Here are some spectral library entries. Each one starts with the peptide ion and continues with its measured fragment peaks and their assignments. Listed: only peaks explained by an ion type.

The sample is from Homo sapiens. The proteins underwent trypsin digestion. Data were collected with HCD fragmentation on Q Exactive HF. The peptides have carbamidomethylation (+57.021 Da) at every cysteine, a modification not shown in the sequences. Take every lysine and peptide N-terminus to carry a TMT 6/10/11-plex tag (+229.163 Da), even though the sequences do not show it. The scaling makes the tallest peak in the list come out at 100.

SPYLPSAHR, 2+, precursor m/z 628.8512
110.072 46 imm H
112.087 5 imm R-NH3
136.076 4 imm Y
158.092 10 y1-NH3
175.119 48 y1
209.103 5 int AH
230.170 100 tag ion
233.128 9 int PY-CO
261.123 15 int PY
289.207 23 a1
295.152 11 y2-NH3
312.178 6 y2
317.202 26 b1
374.207 5 int PYL
393.188 10 int PSAH
549.324 13 a3
550.274 16 y5-NH3
567.299 17 y5
577.318 23 b3
662.408 16 a4
680.383 6 y6
690.402 26 b4
843.445 5 y7
874.488 7 b6
917.529 6 a7
923.475 5 y8-NH3
940.500 27 y8
945.527 3 b7
Confidence: confident

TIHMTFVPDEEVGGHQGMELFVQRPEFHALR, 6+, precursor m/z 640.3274
110.072 100 imm H
120.081 46 imm F
167.093 5 int GH-CO
175.119 27 y1
185.092 10 int PD-CO
195.088 5 int GH
213.087 22 int PD
217.082 5 int DE-CO
221.129 15 int TF-CO
230.170 11 tag ion
245.077 9 int DE
249.123 7 int TF
252.109 8 int GGH
259.093 4 int EE
266.125 5 int HQ
291.184 41 b3²⁺
331.218 18 b1
342.130 13 int PDE
356.704 13 b4²⁺
359.240 9 y3
374.120 6 int DEE
380.168 6 int GGHQ
385.215 9 y9³⁺
398.223 66 b5-H2O²⁺
407.228 36 b5²⁺
416.307 9 a2
426.291 4 b2-H2O
444.302 55 b2
471.172 10 int PDEE
471.757 15 b6-H2O²⁺
480.763 14 b6²⁺
496.299 5 y4
553.367 9 a3
577.315 7 y9²⁺
581.361 47 b3
626.849 12 y10²⁺
643.368 9 y5
700.384 14 y11²⁺
712.401 7 b4
756.925 10 y12²⁺
795.438 4 b5-H2O
813.449 7 b5
821.447 5 y13²⁺
869.463 23 y7
915.478 22 y15²⁺
960.518 6 b6
970.997 11 y16-NH3²⁺
979.507 10 y16²⁺
1059.586 5 b7
1105.059 6 y19²⁺
1136.596 4 y9-NH3
Confidence: confident

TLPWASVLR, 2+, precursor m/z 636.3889
112.087 6 imm R-NH3
158.093 13 y1-NH3
159.092 17 imm W
175.119 48 y1
230.170 100 tag ion
271.175 7 y2-NH3
303.223 17 a1
331.218 38 b1
355.176 16 int PWA
416.307 8 a2
442.209 8 int PWAS
444.302 37 b2
545.341 5 y5
699.438 6 a4
727.434 13 b4
731.421 6 y6
798.472 11 b5
828.473 33 y7
867.495 10 b6-H2O
885.503 16 b6
941.557 9 y8
Confidence: confident

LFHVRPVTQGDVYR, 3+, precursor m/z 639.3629
110.072 43 imm H
112.087 6 imm R-NH3
120.081 9 imm F
136.076 23 imm Y
158.092 12 y1-NH3
175.119 31 y1
230.170 100 tag ion
314.195 4 b3²⁺
315.259 17 a1
321.156 5 y2-NH3
343.254 25 b1
433.266 4 b5-NH3²⁺
437.251 19 y3
490.323 17 b2
599.388 4 a3
627.381 8 b3
737.358 4 y6
740.417 22 b11²⁺
838.406 6 y7
1034.526 16 y9
Confidence: confident